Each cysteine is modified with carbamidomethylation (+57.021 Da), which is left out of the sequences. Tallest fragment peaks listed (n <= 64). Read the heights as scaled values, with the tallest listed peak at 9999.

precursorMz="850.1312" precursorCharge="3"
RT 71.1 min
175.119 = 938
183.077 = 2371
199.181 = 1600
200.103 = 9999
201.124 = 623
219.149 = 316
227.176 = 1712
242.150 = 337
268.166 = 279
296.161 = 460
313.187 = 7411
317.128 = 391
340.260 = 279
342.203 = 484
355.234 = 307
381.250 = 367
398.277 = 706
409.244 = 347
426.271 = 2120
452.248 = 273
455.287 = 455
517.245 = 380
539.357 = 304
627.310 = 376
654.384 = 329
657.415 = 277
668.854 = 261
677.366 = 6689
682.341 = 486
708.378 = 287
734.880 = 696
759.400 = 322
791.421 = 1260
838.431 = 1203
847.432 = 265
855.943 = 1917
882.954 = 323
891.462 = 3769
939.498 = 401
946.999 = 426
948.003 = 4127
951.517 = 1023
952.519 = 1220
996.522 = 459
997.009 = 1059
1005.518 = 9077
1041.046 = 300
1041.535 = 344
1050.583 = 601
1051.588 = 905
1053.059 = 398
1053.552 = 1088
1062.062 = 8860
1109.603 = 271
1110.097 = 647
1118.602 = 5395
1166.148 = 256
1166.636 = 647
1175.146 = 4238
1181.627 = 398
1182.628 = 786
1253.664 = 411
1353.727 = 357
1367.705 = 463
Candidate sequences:
  AQLLIDLAELDHLTSEELVNRR: near certain
PTMs: none
Theoretical neutral mass: 2547.3657 Da
Error: +2.4 ppm
Matched intensity: 86%
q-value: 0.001
Observed mass: 2547.372 Da
Assignments:
175.12	y1
183.08	b2-NH3
199.18	internal LL-CO
200.10	b2
227.18	internal LL
242.15	internal QL
296.16	b3-NH3
313.19	b3
340.26	internal LLI
342.20	internal LID
355.23	internal QLL
398.28	a4
409.24	b4-NH3
426.27	b4
455.29	internal LLID
539.36	b5
654.38	b6
657.42	y5
668.85	y11-NH3²⁺
677.37	y11²⁺
734.88	y12²⁺
791.42	y13²⁺
847.43	y14-NH3²⁺
855.94	y14²⁺
882.95	y15-NH3²⁺
891.46	y15²⁺
939.50	y16-NH3²⁺
948.00	y16²⁺
997.01	y17-NH3²⁺
1005.52	y17²⁺
1053.06	y18-H2O²⁺
1053.55	y18-NH3²⁺
1062.06	y18²⁺
1110.10	y19-NH3²⁺
1118.60	y19²⁺
1166.15	y20-H2O²⁺
1166.64	y20-NH3²⁺
1175.15	y20²⁺
1353.73	y11
Probably mixed in: SLMNAMVIGVTEGFTK (2+), giving b2 201.12, y4 452.25, b5 517.25, y6 682.34, y8 838.43, y9 951.52, y10 1050.58, y11 1181.63

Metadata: Material from Photorhabdus laumondii was analysed. Proteins were digested with trypsin. Note that the instrument was Q Exactive.